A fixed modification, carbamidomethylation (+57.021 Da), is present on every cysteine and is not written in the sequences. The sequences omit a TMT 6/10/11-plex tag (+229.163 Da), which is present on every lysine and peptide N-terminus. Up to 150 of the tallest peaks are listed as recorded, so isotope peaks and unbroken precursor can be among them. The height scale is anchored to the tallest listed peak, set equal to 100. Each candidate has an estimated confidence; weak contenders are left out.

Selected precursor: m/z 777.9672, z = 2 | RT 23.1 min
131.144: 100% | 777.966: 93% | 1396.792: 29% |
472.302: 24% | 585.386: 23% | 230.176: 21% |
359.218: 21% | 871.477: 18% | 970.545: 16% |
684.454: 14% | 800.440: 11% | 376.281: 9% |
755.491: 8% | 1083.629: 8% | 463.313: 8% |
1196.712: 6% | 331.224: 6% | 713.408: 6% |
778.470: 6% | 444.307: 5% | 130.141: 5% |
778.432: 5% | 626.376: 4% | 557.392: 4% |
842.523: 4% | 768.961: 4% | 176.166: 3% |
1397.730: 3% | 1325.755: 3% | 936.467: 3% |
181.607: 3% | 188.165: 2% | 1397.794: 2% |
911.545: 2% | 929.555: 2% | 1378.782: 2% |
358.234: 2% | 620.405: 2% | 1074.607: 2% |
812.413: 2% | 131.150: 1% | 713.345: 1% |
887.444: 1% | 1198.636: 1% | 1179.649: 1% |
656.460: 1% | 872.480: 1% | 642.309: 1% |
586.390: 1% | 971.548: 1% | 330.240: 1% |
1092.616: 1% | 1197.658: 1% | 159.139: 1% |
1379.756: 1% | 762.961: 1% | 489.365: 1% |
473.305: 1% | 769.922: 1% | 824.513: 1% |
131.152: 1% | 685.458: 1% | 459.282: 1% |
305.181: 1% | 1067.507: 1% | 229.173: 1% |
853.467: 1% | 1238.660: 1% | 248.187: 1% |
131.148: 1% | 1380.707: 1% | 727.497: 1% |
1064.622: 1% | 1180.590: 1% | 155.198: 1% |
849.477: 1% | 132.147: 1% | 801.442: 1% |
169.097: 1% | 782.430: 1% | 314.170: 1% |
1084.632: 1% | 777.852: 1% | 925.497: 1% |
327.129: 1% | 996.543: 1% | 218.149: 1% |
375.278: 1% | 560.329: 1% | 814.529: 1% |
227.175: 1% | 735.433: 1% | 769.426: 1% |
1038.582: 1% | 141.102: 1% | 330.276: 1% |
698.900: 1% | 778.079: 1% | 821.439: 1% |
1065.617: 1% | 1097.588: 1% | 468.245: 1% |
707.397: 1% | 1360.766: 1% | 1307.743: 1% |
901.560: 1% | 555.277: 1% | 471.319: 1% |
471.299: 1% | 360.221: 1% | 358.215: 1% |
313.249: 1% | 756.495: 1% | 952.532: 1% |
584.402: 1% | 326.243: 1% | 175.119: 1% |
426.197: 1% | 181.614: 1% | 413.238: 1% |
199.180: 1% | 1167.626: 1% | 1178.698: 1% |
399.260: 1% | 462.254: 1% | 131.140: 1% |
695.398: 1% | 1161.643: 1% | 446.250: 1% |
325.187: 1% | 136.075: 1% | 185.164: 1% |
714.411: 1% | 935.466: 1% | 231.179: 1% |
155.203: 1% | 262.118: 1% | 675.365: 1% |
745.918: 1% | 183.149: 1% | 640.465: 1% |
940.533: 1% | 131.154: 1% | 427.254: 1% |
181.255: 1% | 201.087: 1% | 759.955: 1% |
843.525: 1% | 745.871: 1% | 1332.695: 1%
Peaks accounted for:
130.141 → reporter
131.140 → reporter
131.144 → reporter
131.148 → reporter
131.150 → reporter
131.152 → reporter
136.075 → immonium Y
199.180 → LI-28 internal
227.175 → LI internal
326.243 → LIV internal
331.224 → a1
359.218 → b1
360.221 → b1 iso1
376.281 → y1
444.307 → a2
463.313 → y2
472.302 → b2
473.305 → b2 iso1
557.392 → a3
585.386 → b3
586.390 → b3 iso1
626.376 → y3
656.460 → a4
684.454 → b4
685.458 → b4 iso1
695.398 → y4-18
713.408 → y4
714.411 → y4 iso1
727.497 → a5
755.491 → b5
756.495 → b5 iso1
768.961 → parent-18^2
777.966 → parent^2
778.470 → parent^2 iso1
782.430 → y5-18
800.440 → y5
801.442 → y5 iso1
814.529 → a6
824.513 → b6-18
842.523 → b6
843.525 → b6 iso1
853.467 → y6-18
871.477 → y6
872.480 → y6 iso1
901.560 → a7
911.545 → b7-18
929.555 → b7
952.532 → y7-18
970.545 → y7
971.548 → y7 iso1
1064.622 → a8
1065.617 → a8 iso1
1074.607 → b8-18
1083.629 → y8
1084.632 → y8 iso1
1092.616 → b8
1161.643 → b9-18
1178.698 → y9-18
1179.649 → b9
1196.712 → y9
Likeliest peptide: ELIVASSYSK
Certainty: 99%
Also possible: none in contention
Chemical formula: C65[13C]8H121N13[15N]2O21; Calculated mass: 1553.9071 Da; Mass error: +8.2 ppm; Bond coverage: 9 of 9; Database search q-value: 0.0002; Species: Escherichia coli; Neutral mass: 1553.920 Da; Order not shown by the fragments: none

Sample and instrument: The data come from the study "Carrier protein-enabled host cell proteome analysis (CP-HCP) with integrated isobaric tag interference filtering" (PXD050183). The biological source of the sample is Escherichia coli. The protease used was trypsin. For these measurements the instrument was Orbitrap Fusion and fragmentation was done by HCD.